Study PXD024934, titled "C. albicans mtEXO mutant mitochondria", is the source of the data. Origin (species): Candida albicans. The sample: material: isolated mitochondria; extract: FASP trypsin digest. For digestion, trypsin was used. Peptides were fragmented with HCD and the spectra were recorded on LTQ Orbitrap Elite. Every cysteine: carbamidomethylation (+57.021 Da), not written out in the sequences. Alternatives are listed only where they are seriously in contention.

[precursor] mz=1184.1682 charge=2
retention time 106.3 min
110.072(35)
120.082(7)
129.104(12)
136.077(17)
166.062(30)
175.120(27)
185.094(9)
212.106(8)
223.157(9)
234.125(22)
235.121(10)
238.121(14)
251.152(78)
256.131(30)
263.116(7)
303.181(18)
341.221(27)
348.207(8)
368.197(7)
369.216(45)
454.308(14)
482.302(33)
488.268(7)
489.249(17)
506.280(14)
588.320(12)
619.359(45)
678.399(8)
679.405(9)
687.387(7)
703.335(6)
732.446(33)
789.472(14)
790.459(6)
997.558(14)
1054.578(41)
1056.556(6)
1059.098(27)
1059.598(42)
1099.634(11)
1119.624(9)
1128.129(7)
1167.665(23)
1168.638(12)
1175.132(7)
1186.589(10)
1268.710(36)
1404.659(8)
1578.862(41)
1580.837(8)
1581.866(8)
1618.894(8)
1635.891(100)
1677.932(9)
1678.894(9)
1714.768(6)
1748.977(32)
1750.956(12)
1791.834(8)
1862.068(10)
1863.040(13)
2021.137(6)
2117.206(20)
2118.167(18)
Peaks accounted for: 175.120: y1; 303.181: y3; 489.249: y5; 588.320: y6; 687.387: y7; 997.558: y10; 1054.578: y11; 1167.665: y12; 1268.710: y13; 1578.862: y16; 1635.891: y17; 1748.977: y18; 1862.068: y19; 2117.206: y22; 1059.098: y22 2+; 251.152: b2; 348.207: b3; 506.280: b5; 619.359: b6; 732.446: b7; 789.472: b8; 1099.634: b11; 1581.866: b16; 1618.894: y17-NH3; 488.268: b5-H2O; 223.157: a2; 185.094: int. PS; 212.106: int. PN; 235.121: int. HP; 238.121: int. PSA-H2O; 256.131: int. PSA; 368.197: int. GPNV; 369.216: int. PSAL; 482.302: int. PSALI; 110.072: immonium H; 1059.598: y22 2+ isotope
Proposed peptides: {"IHPSALIGPNVTIGPNVVVGEGAR": "99%"}
Elemental formula: C105H175N31O31
Theoretical neutral mass: 2366.3070 Da
Cleavages seen: 16 of 23
Protein: Mannose-1-phosphate guanyltransferase (MPG1, O93827)
Organism: Candida albicans
Residues whose order the peaks leave open: I1-H2, S4-A5, P9-V11, P15-N16, G20-E21, G22-A23